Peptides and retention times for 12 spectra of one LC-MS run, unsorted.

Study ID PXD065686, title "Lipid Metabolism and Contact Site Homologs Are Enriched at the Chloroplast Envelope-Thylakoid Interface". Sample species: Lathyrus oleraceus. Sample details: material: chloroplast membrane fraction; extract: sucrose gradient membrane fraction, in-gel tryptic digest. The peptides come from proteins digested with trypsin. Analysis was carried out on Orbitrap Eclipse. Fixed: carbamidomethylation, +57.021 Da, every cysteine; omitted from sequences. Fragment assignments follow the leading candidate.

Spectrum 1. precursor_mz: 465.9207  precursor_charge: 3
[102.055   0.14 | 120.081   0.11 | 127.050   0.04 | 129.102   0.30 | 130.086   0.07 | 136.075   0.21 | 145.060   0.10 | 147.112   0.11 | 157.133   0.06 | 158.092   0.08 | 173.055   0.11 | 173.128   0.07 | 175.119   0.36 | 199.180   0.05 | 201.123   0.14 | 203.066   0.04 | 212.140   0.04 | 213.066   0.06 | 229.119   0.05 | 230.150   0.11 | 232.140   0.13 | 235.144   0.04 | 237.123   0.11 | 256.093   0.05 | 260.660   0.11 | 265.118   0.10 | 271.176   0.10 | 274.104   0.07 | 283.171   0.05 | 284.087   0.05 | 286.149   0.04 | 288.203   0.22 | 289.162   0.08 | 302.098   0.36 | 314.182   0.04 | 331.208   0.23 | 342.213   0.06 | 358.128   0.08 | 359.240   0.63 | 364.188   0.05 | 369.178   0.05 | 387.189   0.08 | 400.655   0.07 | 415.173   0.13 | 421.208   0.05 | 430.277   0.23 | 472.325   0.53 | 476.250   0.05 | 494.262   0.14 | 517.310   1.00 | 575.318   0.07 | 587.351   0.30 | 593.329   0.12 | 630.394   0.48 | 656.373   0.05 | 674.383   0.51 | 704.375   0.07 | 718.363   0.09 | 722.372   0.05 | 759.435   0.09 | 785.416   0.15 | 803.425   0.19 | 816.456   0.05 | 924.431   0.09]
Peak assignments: 102.055 is immonium E, 136.075 is immonium Y, 158.092 is y1-NH3, 175.119 is y1, 201.123 is internal VE-CO, 203.066 is internal SD, 212.140 is b2-H2O, 229.119 is internal VE, 230.150 is b2, 237.123 is internal TY-CO, 265.118 is internal TY, 271.176 is y2-NH3, 288.203 is y2, 342.213 is y3-NH3, 359.240 is y3, 364.188 is internal TYV, 387.189 is internal SDLA, 472.325 is y4, 476.250 is b4-H2O, 494.262 is b4, 575.318 is b5-H2O, 587.351 is y5, 593.329 is b5, 656.373 is y6-H2O, 674.383 is y6, 722.372 is b6, 785.416 is y7-H2O, 803.425 is y7, 924.431 is b8
Putative IDs:
1. TKTYVESDLALR: 0.98
RT (min): 42.3

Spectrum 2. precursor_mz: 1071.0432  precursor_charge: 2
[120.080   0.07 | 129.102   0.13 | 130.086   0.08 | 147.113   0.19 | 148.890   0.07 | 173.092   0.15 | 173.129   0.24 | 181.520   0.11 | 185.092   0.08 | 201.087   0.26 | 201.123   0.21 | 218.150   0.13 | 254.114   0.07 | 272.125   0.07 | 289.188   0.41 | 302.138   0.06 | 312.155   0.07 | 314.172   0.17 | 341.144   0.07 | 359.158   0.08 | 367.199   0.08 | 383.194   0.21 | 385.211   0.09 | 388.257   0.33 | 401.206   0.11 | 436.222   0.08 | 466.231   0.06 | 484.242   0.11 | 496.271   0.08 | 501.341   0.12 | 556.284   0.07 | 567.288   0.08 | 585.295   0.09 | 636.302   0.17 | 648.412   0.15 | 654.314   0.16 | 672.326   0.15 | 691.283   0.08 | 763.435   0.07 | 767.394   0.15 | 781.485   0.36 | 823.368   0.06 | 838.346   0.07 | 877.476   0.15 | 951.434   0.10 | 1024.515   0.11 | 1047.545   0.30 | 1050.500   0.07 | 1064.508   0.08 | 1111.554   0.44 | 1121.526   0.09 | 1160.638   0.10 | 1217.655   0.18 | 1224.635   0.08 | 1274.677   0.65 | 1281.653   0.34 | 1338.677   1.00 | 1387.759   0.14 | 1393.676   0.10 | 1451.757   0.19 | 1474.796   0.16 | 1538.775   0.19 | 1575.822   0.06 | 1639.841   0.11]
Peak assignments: 120.080 is immonium F, 129.102 is y1-H2O, 130.086 is y1-NH3, 147.113 is y1, 173.092 is a2, 201.087 is b2, 201.123 is y2-NH3, 218.150 is y2, 289.188 is y3, 314.172 is b3, 383.194 is b4-H2O, 388.257 is y4, 401.206 is b4, 484.242 is b5-H2O, 501.341 is y5, 556.284 is y10++, 585.295 is b6-H2O, 648.412 is y6, 672.326 is b7-H2O, 763.435 is y7, 877.476 is y8, 1024.515 is y9, 1047.545 is y10-CH4SO, 1111.554 is y10, 1160.638 is y11-CH4SO, 1217.655 is y12-CH4SO, 1224.635 is y11, 1274.677 is y13-CH4SO, 1281.653 is y12, 1338.677 is y13, 1387.759 is y14-CH4SO, 1451.757 is y14, 1474.796 is y15-CH4SO, 1538.775 is y15, 1639.841 is y16
Putative IDs:
1. AELSTTSIGGLSM[Oxidation]NDFIVAAK: 0.99
RT (min): 86.0

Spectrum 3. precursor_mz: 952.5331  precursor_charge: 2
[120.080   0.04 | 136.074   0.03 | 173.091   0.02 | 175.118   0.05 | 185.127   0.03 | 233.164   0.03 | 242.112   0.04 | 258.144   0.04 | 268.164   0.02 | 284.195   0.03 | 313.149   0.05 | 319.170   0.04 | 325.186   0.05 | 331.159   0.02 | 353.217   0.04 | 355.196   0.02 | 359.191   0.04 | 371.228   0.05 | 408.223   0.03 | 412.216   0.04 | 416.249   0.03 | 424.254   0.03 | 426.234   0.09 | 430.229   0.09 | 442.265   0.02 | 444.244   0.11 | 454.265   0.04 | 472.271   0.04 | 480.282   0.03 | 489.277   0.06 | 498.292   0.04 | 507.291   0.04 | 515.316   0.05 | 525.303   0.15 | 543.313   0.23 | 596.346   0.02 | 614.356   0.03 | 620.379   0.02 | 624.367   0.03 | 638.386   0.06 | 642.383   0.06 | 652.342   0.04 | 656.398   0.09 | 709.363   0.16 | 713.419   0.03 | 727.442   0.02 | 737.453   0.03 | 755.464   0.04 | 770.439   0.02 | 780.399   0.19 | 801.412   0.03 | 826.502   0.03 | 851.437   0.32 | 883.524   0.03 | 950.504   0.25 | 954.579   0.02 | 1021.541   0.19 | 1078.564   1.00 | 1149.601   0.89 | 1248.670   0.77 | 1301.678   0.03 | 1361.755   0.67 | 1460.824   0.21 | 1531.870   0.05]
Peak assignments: 136.074 is immonium Y, 173.091 is internal AT, 175.118 is y1, 185.127 is b2, 258.144 is internal SAV, 268.164 is b3-H2O, 284.195 is internal AVI, 319.170 is y3, 331.159 is internal ATSA, 355.196 is b4-H2O, 359.191 is internal TSAV, 371.228 is internal SAVI, 416.249 is a5, 426.234 is b5-H2O, 444.244 is b5, 489.277 is y5, 515.316 is a6, 525.303 is b6-H2O, 543.313 is b6, 638.386 is b7-H2O, 652.342 is y6, 656.398 is b7, 709.363 is y7, 737.453 is b8-H2O, 755.464 is b8, 780.399 is y8, 826.502 is b9, 851.437 is y9, 883.524 is b10, 950.504 is y10, 1021.541 is y11, 1078.564 is y12, 1149.601 is y13, 1248.670 is y14, 1361.755 is y15, 1460.824 is y16, 1531.870 is y17
Putative IDs:
1. LATSAVIVAGAVAAGYGLGSR: 0.99
RT (min): 92.6

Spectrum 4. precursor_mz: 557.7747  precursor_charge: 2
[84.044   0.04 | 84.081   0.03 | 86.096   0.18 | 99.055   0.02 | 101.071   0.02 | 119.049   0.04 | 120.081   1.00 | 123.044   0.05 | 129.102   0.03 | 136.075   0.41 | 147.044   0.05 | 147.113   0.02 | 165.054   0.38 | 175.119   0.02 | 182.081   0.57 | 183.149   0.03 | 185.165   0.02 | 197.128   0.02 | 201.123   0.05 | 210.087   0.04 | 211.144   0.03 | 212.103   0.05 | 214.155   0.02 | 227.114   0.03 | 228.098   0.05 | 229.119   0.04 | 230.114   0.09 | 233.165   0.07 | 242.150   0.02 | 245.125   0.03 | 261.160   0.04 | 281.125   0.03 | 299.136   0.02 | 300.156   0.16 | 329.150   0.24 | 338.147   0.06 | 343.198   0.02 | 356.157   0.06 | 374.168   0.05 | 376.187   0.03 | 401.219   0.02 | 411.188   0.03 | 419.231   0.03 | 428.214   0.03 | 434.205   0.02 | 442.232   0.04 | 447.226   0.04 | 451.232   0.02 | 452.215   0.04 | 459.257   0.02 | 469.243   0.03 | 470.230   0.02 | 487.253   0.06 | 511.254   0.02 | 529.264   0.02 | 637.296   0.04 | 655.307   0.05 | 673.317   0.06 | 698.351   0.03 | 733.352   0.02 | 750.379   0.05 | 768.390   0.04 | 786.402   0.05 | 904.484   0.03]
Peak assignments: 84.044 is immonium Q-NH3, 86.096 is immonium L/I, 101.071 is immonium Q, 120.081 is immonium F, 136.075 is immonium Y, 182.081 is y1, 201.123 is internal DL-CO, 212.103 is internal TQ-H2O, 214.155 is internal QI-CO, 228.098 is b3-H2O, 229.119 is internal DL, 230.114 is internal TQ, 233.165 is internal LF-CO, 242.150 is internal QI, 261.160 is internal LF, 300.156 is internal IAD, 329.150 is y2, 343.198 is internal TQI, 356.157 is b4-H2O, 374.168 is b4, 376.187 is internal DLF, 428.214 is internal QIAD, 442.232 is y3, 447.226 is internal ADLF, 459.257 is a5, 469.243 is b5-H2O, 470.230 is b5-NH3, 487.253 is b5, 655.307 is b7-H2O, 673.317 is b7, 768.390 is b8-H2O, 786.402 is b8
Putative IDs:
1. GSTQIADLFY: 0.99
RT (min): 91.9

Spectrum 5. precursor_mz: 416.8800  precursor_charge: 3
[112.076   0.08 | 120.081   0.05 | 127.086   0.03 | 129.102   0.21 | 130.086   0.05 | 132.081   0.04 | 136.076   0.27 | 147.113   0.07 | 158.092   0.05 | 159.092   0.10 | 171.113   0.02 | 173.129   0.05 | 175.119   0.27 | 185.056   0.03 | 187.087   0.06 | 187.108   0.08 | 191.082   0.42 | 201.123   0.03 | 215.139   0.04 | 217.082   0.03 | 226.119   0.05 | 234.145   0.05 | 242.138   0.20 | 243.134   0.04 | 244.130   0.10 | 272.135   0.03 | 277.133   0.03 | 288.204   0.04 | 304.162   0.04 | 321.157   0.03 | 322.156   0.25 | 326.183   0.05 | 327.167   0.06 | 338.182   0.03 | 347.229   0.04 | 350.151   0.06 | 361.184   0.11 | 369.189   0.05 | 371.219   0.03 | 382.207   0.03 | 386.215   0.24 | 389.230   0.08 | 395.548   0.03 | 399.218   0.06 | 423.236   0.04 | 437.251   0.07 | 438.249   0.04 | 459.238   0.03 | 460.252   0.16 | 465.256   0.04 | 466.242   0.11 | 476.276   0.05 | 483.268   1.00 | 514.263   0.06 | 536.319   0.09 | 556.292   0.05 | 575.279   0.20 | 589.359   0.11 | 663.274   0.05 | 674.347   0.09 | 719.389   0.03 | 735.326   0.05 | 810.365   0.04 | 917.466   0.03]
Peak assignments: 158.092 is y1-NH3, 175.119 is y1, 191.082 is a2, 304.162 is y2, 361.184 is y3, 395.548 is parent-CH4SO+++, 459.238 is y8++, 460.252 is y4, 575.279 is b5, 674.347 is b6, 917.466 is y8
Putative IDs:
1. M[Oxidation]AIDKVDVGER: 0.99
RT (min): 23.3

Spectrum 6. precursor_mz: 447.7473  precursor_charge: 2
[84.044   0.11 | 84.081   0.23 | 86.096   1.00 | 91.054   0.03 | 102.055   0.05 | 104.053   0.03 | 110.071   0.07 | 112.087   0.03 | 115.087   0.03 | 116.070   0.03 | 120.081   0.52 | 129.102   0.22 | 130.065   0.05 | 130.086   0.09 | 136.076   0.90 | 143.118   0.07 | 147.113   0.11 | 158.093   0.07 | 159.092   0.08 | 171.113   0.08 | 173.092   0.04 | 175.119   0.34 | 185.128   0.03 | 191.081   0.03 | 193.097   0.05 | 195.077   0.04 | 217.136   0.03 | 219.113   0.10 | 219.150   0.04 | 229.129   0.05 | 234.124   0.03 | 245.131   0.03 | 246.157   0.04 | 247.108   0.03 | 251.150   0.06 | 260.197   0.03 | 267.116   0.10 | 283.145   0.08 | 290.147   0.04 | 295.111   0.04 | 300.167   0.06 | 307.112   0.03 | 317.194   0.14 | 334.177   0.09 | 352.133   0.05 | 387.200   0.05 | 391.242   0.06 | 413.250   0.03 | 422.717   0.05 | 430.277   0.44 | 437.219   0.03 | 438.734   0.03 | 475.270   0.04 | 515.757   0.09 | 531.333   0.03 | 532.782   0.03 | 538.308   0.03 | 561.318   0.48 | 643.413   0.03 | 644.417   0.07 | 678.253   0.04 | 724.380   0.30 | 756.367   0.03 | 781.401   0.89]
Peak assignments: 86.096 is immonium L/I, 104.053 is immonium M, 112.087 is immonium R-NH3, 136.076 is immonium Y, 143.118 is a2, 158.093 is y1-NH3, 171.113 is b2, 175.119 is y1, 185.128 is internal LA, 217.136 is internal ML-CO, 229.129 is y2-NH3, 245.131 is internal ML, 246.157 is y2, 267.116 is internal YM-CO, 295.111 is internal YM, 300.167 is y3-NH3, 317.194 is y3, 334.177 is b3, 352.133 is internal GYM, 413.250 is y4-NH3, 430.277 is y4, 561.318 is y5, 724.380 is y6, 781.401 is y7
Putative IDs:
1. IGYMLAAR: 0.99
RT (min): 45.6

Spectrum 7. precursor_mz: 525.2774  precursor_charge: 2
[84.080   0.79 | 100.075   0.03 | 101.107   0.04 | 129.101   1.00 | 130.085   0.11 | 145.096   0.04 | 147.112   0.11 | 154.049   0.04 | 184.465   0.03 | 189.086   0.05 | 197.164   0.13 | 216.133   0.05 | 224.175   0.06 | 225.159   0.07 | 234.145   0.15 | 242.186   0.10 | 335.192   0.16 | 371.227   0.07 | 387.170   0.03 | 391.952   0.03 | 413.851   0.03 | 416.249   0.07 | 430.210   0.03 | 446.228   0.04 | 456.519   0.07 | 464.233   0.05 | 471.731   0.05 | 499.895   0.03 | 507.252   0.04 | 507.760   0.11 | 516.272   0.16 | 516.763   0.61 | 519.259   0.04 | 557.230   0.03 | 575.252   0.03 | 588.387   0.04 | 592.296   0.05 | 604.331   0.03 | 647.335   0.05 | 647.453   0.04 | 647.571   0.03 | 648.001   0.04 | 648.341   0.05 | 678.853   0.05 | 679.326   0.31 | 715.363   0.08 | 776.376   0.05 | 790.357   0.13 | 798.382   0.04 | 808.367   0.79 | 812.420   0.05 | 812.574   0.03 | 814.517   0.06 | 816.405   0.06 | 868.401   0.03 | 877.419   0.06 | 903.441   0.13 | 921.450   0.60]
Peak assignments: 84.080 is immonium K-NH3, 101.107 is a1, 129.101 is y1-H2O, 130.085 is y1-NH3, 147.112 is y1, 189.086 is internal TS, 216.133 is y2-H2O, 224.175 is b2-H2O, 225.159 is b2-NH3, 234.145 is y2, 242.186 is b2, 335.192 is y3, 371.227 is b3, 446.228 is y4-H2O, 464.233 is y4, 516.272 is parent-H2O++, 516.763 is parent-NH3++, 592.296 is y5, 679.326 is y6, 715.363 is b6, 790.357 is y7-H2O, 808.367 is y7, 816.405 is b7, 903.441 is b8, 921.450 is y8
Putative IDs:
1. KLESQETSK: 0.99
RT (min): 10.8

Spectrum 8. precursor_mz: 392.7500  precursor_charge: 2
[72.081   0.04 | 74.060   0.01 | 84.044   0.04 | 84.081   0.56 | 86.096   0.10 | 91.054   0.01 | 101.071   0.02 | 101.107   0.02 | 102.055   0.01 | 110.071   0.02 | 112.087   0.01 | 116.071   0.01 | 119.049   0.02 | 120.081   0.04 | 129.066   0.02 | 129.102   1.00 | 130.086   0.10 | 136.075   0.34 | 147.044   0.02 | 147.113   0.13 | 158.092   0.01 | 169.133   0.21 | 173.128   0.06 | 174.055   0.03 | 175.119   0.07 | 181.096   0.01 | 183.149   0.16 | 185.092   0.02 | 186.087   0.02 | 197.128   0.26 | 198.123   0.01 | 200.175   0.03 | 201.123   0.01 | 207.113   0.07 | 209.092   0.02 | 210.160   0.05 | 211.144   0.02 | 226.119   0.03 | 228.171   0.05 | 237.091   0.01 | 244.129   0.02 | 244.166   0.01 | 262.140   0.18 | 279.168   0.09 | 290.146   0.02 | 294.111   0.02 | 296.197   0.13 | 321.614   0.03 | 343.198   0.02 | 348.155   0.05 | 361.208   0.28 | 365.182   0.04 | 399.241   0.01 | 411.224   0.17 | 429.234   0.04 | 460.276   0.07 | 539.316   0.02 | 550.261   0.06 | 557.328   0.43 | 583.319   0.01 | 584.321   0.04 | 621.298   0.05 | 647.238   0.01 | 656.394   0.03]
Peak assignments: 72.081 is immonium V, 84.081 is immonium K-NH3, 101.107 is a1, 129.102 is y1-H2O, 130.086 is y1-NH3, 147.113 is y1, 200.175 is a2, 210.160 is b2-H2O, 211.144 is b2-NH3, 228.171 is b2, 244.129 is y2-H2O, 262.140 is y2, 279.168 is y5++, 296.197 is internal VPV, 343.198 is y3-H2O, 361.208 is y3, 411.224 is internal PVVD, 460.276 is y4, 539.316 is y5-H2O, 557.328 is y5, 656.394 is y6
Putative IDs:
1. KVPVVDK: 0.99
RT (min): 14.8

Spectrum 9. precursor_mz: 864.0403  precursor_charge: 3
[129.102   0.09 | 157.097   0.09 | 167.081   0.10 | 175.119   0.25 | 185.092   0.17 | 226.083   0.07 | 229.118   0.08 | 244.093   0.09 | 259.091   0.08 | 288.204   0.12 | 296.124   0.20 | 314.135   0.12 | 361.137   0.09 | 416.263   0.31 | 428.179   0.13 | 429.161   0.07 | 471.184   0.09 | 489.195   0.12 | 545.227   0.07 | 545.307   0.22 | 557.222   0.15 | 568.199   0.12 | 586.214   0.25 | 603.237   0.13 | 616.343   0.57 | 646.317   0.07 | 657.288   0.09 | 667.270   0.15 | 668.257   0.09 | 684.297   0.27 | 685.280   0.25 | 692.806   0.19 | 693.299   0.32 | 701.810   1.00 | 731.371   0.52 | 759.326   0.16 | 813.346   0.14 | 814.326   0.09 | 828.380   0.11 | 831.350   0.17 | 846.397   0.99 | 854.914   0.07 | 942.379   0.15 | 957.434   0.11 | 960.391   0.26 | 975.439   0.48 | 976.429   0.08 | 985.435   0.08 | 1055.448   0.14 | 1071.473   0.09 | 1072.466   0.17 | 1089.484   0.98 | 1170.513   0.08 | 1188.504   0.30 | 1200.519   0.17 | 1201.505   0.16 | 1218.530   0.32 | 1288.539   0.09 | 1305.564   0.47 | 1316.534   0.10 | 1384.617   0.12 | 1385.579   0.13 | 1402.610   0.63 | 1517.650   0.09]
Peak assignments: 157.097 is internal PS-CO, 167.081 is internal PS-H2O, 175.119 is y1, 185.092 is internal PS, 229.118 is internal VE, 244.093 is internal DQ, 259.091 is internal EE, 288.204 is y2, 296.124 is internal PSE-H2O, 314.135 is internal PSE, 361.137 is b4, 416.263 is y3, 428.179 is internal PSEN, 429.161 is internal DPSE, 471.184 is b5-H2O, 489.195 is b5, 545.307 is y4, 557.222 is internal PSENE, 586.214 is b6-NH3, 603.237 is b6, 616.343 is y5, 684.297 is b7-H2O, 685.280 is b7-NH3, 692.806 is y12-H2O++, 693.299 is y12-NH3++, 701.810 is y12++, 731.371 is y6, 759.326 is y13++, 813.346 is b8-H2O, 814.326 is b8-NH3, 828.380 is y7-H2O, 831.350 is b8, 846.397 is y7, 942.379 is b9-H2O, 957.434 is y8-H2O, 960.391 is b9, 975.439 is y8, 985.435 is y17-H2O++, 1071.473 is y9-H2O, 1072.466 is y9-NH3, 1089.484 is y9, 1188.504 is b11, 1200.519 is y10-H2O, 1201.505 is y10-NH3, 1218.530 is y10, 1288.539 is y11-NH3, 1305.564 is y11, 1385.579 is y12-NH3, 1402.610 is y12, 1517.650 is y13
Putative IDs:
1. SGTDQNVEELDPSENEDDAEQLR: 0.99
RT (min): 60.9

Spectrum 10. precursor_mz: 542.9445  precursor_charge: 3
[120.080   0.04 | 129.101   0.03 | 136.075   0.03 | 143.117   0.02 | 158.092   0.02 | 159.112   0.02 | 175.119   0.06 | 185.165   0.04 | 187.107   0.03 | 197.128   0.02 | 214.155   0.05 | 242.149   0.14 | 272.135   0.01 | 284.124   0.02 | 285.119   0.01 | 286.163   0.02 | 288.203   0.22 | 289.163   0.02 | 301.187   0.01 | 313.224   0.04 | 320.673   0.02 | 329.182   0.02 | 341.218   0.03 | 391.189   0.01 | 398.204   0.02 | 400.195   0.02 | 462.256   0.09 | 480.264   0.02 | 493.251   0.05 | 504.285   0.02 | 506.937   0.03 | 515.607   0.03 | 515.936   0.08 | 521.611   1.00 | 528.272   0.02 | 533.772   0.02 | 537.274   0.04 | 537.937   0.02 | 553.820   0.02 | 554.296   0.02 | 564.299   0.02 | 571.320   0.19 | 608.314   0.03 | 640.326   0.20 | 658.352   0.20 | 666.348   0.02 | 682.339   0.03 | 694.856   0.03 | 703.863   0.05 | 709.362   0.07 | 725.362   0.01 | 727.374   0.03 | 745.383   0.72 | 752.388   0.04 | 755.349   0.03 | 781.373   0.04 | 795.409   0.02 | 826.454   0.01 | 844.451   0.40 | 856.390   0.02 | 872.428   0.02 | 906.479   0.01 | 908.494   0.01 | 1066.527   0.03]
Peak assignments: 120.080 is immonium F, 158.092 is y1-NH3, 175.119 is y1, 272.135 is y3-NH3, 289.163 is y3, 320.673 is b5-H2O++, 493.251 is y5, 521.611 is parent-CH4SO+++, 533.772 is y10++, 537.274 is parent-NH3+++, 640.326 is y6, 658.352 is b5, 755.349 is y7, 856.390 is y8, 1066.527 is y10
Putative IDs:
1. RTM[Oxidation]RPLTDFGFGGR: 0.99
Another precursor seems to contribute: AGIVSSPADLR (2+, m/z 543.30): 242.149 is b3, 288.203 is y2, 341.218 is b4, 571.320 is y5, 745.383 is y7, 844.451 is y8
RT (min): 44.5

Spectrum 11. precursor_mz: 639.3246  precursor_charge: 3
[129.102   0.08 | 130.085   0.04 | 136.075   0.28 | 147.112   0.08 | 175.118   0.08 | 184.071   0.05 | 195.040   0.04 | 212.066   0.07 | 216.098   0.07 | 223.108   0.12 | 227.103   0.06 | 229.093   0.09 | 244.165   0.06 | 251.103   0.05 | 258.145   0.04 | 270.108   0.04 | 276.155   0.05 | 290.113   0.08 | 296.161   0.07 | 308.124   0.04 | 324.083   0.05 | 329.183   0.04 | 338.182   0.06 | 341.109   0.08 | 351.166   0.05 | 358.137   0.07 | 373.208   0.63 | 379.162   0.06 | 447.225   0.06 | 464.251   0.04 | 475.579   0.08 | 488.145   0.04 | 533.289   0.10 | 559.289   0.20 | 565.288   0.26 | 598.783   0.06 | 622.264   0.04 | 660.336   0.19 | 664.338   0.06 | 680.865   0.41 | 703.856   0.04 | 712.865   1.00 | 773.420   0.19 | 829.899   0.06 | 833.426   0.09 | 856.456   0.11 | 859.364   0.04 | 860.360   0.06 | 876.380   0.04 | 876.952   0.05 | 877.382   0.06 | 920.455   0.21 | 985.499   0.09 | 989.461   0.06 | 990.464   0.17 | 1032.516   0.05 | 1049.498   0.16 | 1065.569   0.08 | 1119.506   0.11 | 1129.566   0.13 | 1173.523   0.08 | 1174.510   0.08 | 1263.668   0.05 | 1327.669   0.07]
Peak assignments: 136.075 is immonium Y, 175.118 is y1, 216.098 is internal SGA, 223.108 is a2, 251.103 is b2, 290.113 is b3-H2O, 296.161 is internal PPT, 308.124 is b3, 329.183 is internal SGAL, 351.166 is a4, 379.162 is b4, 533.289 is y9-CH4SO++, 565.288 is y9++, 664.338 is y11++, 680.865 is y12-CH4SO++, 703.856 is y12-H2O++, 712.865 is y12++, 876.952 is y16++, 1032.516 is y8, 1065.569 is y9-CH4SO, 1129.566 is y9, 1263.668 is y11-CH4SO, 1327.669 is y11
Putative IDs:
1. YSGALPPTPPKEQLM[Oxidation]DR: 0.99
Another precursor seems to contribute: NNEM[Oxidation]LTWPEK (2+, m/z 639.30): 147.112 is y1, 229.093 is b2, 276.155 is y2, 358.137 is b3, 373.208 is y3, 559.289 is y4, 660.336 is y5, 773.420 is y6, 920.455 is y7, 1049.498 is y8
RT (min): 45.7

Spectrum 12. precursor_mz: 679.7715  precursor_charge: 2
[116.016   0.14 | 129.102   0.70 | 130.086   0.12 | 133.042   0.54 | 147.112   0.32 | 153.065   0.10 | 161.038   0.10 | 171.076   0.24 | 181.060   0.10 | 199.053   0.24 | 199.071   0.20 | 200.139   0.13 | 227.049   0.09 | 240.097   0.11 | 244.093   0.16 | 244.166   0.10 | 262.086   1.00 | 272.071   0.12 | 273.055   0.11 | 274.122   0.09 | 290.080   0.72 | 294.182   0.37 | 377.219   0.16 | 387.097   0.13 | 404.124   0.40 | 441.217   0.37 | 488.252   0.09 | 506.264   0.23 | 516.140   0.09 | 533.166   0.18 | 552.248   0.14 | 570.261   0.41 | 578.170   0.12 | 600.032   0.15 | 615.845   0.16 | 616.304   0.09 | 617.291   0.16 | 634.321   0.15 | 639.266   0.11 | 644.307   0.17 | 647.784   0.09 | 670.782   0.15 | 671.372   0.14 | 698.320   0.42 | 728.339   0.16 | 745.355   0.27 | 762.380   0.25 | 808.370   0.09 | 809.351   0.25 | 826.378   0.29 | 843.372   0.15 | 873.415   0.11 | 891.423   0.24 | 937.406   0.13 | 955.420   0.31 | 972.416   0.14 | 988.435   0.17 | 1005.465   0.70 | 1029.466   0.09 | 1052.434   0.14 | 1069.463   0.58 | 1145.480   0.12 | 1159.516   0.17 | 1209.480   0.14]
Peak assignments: 129.102 is y1-H2O, 130.086 is y1-NH3, 133.042 is a1, 147.112 is y1, 244.093 is internal EN, 262.086 is a2, 272.071 is b2-H2O, 290.080 is b2, 294.182 is y2, 377.219 is y3-CH4SO, 387.097 is b3-NH3, 404.124 is b3, 441.217 is y3, 506.264 is y4-CH4SO, 516.140 is b4-NH3, 533.166 is b4, 552.248 is y4-H2O, 570.261 is y4, 634.321 is y5-CH4SO, 698.320 is y5, 762.380 is y6-CH4SO, 808.370 is y6-H2O, 809.351 is y6-NH3, 826.378 is y6, 891.423 is y7-CH4SO, 937.406 is y7-H2O, 955.420 is y7, 1005.465 is y8-CH4SO, 1052.434 is y8-NH3, 1069.463 is y8
Putative IDs:
1. CENEQQEM[Oxidation]FK: 0.99
RT (min): 14.9